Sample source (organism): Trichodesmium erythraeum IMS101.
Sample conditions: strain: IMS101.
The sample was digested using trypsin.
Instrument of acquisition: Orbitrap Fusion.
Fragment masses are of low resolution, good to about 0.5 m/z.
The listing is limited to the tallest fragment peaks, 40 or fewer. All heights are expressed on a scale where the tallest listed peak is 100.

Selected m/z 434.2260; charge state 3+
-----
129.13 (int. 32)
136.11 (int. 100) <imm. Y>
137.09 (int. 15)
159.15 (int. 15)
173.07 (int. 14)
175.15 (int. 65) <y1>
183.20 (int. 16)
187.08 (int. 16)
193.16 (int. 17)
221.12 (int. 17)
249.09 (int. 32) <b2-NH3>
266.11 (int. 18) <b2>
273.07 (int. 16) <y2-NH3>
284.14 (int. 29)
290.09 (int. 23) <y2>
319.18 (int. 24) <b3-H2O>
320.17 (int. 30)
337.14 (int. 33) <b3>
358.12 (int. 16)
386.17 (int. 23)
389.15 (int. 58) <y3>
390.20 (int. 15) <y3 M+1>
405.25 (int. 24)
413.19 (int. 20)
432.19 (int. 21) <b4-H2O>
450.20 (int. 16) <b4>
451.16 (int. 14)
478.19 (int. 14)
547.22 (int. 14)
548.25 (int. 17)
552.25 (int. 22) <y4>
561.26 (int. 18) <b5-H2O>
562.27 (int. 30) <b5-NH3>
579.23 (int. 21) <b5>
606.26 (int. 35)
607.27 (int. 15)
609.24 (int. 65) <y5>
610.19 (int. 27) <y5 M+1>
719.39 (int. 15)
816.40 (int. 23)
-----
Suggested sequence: QHAIELGYVDR (prob. 0.99)
Elemental formula: C57H89N17O18; Theoretical neutral mass: 1299.6571 Da; Error: -0.8 ppm; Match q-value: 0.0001; Source protein: Glycosyltransferase-like (Tery_0631, Q118K1); Stretches of unproven order: Q1-H2